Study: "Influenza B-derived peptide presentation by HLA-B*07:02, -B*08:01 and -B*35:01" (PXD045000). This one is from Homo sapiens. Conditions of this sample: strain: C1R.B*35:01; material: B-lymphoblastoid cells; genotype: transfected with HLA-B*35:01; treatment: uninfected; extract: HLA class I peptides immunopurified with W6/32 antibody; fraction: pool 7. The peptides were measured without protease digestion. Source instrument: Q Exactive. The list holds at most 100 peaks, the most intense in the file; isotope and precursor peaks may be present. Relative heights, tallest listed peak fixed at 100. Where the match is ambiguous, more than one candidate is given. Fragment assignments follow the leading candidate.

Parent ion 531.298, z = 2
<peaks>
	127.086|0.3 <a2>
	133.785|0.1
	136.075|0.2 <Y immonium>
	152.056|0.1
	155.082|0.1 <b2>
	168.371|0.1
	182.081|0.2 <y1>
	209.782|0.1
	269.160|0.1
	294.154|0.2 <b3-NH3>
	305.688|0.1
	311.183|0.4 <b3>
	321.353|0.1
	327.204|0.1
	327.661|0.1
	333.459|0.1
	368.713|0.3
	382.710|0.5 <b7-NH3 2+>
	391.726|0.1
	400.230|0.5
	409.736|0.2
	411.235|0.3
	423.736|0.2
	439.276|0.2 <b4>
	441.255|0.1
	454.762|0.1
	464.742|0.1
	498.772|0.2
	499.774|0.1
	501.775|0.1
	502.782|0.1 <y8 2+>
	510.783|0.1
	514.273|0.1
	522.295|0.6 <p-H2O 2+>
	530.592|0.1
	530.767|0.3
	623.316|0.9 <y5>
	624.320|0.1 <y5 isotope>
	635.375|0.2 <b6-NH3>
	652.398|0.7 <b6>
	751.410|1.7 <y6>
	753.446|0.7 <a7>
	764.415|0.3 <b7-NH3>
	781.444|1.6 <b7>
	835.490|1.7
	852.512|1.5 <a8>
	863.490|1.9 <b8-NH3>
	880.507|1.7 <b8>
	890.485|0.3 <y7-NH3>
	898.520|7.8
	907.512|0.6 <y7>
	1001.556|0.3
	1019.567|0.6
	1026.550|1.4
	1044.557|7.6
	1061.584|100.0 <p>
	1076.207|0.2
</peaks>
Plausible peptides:
#1 GPRKGREVY - probable
Mods: none; Elemental formula: C46H76N16O13; Theoretical neutral mass: 1060.5778 Da; Bond coverage: 7 of 8; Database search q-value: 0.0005; From protein: Large ribosomal subunit protein eL18 (RPL18, Q07020); Location: 141-149